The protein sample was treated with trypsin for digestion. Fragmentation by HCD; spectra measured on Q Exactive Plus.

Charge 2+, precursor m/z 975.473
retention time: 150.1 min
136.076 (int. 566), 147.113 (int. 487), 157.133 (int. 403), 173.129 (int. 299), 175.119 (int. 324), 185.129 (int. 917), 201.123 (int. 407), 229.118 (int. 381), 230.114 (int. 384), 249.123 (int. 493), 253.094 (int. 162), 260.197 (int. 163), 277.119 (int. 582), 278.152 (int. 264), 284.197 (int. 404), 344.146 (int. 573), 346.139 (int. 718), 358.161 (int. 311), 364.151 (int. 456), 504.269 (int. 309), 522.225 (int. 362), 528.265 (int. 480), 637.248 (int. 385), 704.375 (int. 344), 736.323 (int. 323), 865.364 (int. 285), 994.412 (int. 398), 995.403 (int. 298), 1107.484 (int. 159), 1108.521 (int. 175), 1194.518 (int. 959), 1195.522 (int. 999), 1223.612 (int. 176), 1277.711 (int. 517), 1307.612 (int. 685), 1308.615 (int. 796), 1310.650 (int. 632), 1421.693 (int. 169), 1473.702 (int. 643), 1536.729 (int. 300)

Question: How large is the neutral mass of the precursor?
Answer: From (m/z − 1.00728) × 2 we get 1948.931 Da.

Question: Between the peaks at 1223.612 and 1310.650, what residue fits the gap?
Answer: The interval measures 87.038 and matches serine (S), residue mass 87.032.

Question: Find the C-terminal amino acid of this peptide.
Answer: Lysine (K)

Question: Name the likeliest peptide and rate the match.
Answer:
  FESIYSDYLQSIEDIK, probability 99%

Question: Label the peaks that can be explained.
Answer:
Y immonium: 136.076
y1: 147.113
a2: 249.123
y2: 260.197
b2: 277.119
b3-H2O: 346.139
internal-IED: 358.161
b3: 364.151
y4: 504.269
y6: 704.375
y10: 1223.612
y11: 1310.650
y12: 1473.702